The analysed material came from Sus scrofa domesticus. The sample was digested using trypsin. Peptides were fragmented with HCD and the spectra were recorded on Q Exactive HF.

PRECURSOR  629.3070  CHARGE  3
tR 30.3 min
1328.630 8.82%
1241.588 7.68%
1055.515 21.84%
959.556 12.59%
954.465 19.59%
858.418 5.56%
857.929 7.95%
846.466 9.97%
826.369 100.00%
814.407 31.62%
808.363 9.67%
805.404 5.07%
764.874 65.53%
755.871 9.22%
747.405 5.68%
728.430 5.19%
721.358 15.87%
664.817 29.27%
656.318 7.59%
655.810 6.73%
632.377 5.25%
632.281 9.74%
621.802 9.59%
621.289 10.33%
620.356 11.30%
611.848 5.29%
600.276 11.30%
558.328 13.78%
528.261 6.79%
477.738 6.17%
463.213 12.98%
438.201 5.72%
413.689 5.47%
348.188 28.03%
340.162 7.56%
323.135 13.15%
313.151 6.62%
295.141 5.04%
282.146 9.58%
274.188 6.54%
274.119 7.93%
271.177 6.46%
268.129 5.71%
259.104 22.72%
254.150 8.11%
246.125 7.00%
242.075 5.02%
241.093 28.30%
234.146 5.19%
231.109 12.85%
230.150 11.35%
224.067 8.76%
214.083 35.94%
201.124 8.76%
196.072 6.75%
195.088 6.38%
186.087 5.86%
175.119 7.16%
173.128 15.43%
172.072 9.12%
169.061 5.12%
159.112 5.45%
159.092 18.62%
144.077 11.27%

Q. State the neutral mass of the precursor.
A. With 1.00728 as the proton mass, (m/z − 1.00728) × 3 = 1884.899 Da.

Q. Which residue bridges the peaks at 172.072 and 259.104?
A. The two peaks differ by 87.032; this matches serine (S), residue mass 87.032.

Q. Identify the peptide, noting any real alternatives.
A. [Carbamidomethyl]-NSVSLSWTKPEHDGGSK
Reliability: probable, 85%
Alternatives: something unlisted (unlikely, 15%)

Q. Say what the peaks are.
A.
144.077	a(1)
159.092	W immonium
172.072	b(1)
173.128	SL-CO internal
201.124	SL internal
230.150	TK internal
231.109	a(2)
234.146	y(2)
241.093	b(2)-H2O
242.075	b(2)-NH3
246.125	SW-CO internal
259.104	b(2)
274.119	SW internal
340.162	b(3)-H2O
348.188	y(4)
413.689	y(8)^2
463.213	y(5)
477.738	y(9)^2
528.261	y(10)^2
600.276	y(6)
655.810	y(12)-H2O^2
664.817	y(12)^2
721.358	y(13)^2
755.871	y(14)-H2O^2
764.874	y(14)^2
805.404	y(15)-H2O^2
808.363	y(8)-H2O
814.407	y(15)^2
826.369	y(8)
857.929	y(16)^2
954.465	y(9)
1055.515	y(10)
1241.588	y(11)
1328.630	y(12)

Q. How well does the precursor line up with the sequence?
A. The m/z calculates to 629.3061, so the error is +1.4 ppm.

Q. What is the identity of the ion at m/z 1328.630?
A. Identity of m/z 1328.630: y(12) - the last 12 residues (SWTKPEHDGGSK), charge 1+.

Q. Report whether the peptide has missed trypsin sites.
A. No.